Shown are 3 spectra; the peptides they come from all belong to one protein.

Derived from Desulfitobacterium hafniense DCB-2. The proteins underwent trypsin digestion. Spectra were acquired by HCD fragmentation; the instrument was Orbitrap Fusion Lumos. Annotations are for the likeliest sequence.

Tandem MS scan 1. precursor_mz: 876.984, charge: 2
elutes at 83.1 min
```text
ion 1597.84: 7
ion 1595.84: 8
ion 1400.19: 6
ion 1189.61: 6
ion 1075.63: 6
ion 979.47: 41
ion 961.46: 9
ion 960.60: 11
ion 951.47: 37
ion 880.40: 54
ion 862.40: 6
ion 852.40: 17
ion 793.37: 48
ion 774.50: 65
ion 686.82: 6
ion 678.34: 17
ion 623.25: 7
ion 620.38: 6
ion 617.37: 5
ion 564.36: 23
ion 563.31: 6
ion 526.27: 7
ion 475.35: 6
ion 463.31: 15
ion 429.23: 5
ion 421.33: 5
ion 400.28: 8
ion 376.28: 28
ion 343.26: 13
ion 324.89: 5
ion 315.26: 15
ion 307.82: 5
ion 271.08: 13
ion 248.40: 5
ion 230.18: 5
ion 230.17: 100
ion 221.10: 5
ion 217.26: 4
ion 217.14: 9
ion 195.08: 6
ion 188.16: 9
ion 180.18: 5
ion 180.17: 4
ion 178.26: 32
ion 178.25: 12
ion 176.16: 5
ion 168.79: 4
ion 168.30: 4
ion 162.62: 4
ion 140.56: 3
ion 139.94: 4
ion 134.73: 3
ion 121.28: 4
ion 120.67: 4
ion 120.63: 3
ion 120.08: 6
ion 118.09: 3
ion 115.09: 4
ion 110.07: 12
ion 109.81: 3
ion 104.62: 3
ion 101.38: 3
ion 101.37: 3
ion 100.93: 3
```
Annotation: 376.28 -> y1 +K(+229.16), 463.31 -> y2 +S, 564.36 -> y3 +T, 774.50 -> y5 +PI, 960.60 -> y7 +SV, 1075.63 -> y8 +D, 343.26 -> b1 +(+229.16)-L, 400.28 -> b2 +G, 563.31 -> b3 +M(+31.99), 678.34 -> b4 +D, 793.37 -> b5 +D, 880.40 -> b6 +S, 979.47 -> b7 +V, 1189.61 -> b9 +PI, 862.40 -> b6-H2O, 961.46 -> b7-H2O, 315.26 -> a1, 852.40 -> a6, 951.47 -> a7, 230.17 -> intact tag
Putative peptide: (+229.16)-LGM(+31.99)DDSVPITSK(+229.16) [90%]

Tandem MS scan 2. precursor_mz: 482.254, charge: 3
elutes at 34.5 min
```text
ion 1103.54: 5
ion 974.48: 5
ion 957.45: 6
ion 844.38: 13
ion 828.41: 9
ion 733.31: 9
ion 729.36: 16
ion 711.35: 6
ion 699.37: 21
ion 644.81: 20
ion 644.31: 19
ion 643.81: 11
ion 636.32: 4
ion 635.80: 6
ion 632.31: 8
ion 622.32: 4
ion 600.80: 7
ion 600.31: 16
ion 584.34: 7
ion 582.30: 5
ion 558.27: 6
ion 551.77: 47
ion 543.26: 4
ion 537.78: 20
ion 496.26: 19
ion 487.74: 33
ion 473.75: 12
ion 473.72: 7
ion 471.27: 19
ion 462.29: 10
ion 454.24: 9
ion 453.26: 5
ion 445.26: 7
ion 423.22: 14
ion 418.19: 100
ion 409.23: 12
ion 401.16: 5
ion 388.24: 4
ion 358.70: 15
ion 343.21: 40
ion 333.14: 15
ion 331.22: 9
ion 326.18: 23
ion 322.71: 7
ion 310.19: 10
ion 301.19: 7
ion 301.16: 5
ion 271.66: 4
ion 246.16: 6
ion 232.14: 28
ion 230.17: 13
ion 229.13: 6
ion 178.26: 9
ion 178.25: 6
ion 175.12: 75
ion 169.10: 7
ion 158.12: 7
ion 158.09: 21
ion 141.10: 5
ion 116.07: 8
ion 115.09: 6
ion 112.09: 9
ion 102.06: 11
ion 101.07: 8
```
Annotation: 175.12 -> y1 +R, 246.16 -> y2 +A, 343.21 -> y3 +P, 471.27 -> y4 +Q, 600.31 -> y5 +E, 729.36 -> y6 +E, 844.38 -> y7 +D, 331.22 -> b1 +(+229.16)-T, 445.26 -> b2 +N, 301.19 -> b3 2+ +R, 358.70 -> b4 2+ +D, 423.22 -> b5 2+ +E, 974.48 -> b6 +E, 487.74 -> b6 2+, 551.77 -> b7 2+ +Q, 158.09 -> y1-NH3, 229.13 -> y2-NH3, 326.18 -> y3-NH3, 453.26 -> y4-H2O, 454.24 -> y4-NH3, 582.30 -> y5-H2O, 711.35 -> y6-H2O, 584.34 -> b3-NH3, 699.37 -> b4-NH3, 828.41 -> b5-NH3, 957.45 -> b6-NH3, 543.26 -> b7-NH3 2+, 141.10 -> int. PA-CO, 169.10 -> int. PA, 101.07 -> Q immonium, 102.06 -> E immonium, 112.09 -> R-NH3 immonium, 230.17 -> intact tag
Putative peptide: (+229.16)-TNRDEEQPAR [99%]

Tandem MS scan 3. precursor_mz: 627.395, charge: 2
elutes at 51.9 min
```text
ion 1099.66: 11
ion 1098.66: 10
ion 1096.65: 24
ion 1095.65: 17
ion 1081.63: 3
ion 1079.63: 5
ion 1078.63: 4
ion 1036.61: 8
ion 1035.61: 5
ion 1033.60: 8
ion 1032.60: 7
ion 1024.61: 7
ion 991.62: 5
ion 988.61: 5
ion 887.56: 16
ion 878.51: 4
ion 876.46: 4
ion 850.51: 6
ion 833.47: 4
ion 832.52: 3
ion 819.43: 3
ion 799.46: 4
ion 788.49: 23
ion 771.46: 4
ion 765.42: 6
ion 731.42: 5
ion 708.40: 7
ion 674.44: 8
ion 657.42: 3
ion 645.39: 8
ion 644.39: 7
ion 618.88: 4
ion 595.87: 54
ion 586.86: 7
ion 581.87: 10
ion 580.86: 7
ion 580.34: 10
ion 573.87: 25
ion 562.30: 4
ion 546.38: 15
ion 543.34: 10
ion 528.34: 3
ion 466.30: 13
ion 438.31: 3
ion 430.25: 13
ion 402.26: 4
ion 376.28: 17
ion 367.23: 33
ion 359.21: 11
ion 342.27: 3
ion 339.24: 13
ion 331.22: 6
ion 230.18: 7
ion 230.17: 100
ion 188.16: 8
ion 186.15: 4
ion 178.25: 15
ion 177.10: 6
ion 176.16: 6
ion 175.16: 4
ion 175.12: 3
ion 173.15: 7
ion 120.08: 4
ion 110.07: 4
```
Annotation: 376.28 -> y1 +K(+229.16), 546.38 -> y3 +GL, 674.44 -> y4 +Q, 788.49 -> y5 +N, 887.56 -> y6 +V, 367.23 -> b1 +(+229.16)-H, 466.30 -> b2 +V, 580.34 -> b3 +N, 708.40 -> b4 +Q, 765.42 -> b5 +G, 878.51 -> b6 +L, 657.42 -> y4-NH3, 771.46 -> y5-NH3, 339.24 -> a1, 438.31 -> a2, 618.88 -> precursor-NH3 2+, 110.07 -> H immonium, 230.17 -> intact tag
Putative peptide: (+229.16)-HVNQGLK(+229.16) [99%]

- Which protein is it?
  Protein translocase subunit SecA (secA, Q24MT3).

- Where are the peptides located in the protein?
  HVNQGLK (288-294), LGMDDSVPITSK (560-571), TNRDEEQPAR (794-803).

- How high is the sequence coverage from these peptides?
  Coverage 3% (29/834 residues).